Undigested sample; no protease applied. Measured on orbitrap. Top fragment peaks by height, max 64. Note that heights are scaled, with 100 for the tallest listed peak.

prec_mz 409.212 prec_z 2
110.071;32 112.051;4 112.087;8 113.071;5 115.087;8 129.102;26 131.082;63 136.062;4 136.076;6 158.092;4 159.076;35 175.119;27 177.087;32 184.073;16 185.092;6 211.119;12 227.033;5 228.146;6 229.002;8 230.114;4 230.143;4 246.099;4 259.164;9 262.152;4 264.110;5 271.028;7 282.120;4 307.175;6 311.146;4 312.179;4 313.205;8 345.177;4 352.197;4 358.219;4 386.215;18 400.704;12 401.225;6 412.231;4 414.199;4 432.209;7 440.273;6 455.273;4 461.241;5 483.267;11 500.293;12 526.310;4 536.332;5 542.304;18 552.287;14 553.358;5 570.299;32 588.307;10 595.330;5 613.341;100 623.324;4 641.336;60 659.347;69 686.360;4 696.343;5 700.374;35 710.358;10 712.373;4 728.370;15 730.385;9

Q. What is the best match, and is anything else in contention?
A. {"SAARPSASA": "very strong, 99%"}

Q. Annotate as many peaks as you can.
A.
- immonium R-NH3, 112.087
- a(2), 131.082
- b(2), 159.076
- y(2), 177.087
- internal PS, 185.092
- internal AR, 228.146
- b(3), 230.114
- a(4), 358.219
- b(4), 386.215
- internal ARPS, 412.231
- y(5)-H2O, 414.199
- y(5), 432.209
- a(5), 455.273
- b(5), 483.267
- a(6), 542.304
- b(6)-H2O, 552.287
- b(6), 570.299
- y(6), 588.307
- a(7), 613.341
- b(7)-H2O, 623.324
- b(7), 641.336
- y(7), 659.347
- a(8), 700.374
- b(8)-H2O, 710.358
- y(8)-H2O, 712.373
- b(8), 728.370
- y(8), 730.385

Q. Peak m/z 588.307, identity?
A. What appears at m/z 588.307 is y(6), namely the last 6 residues (RPSASA), charge 1+.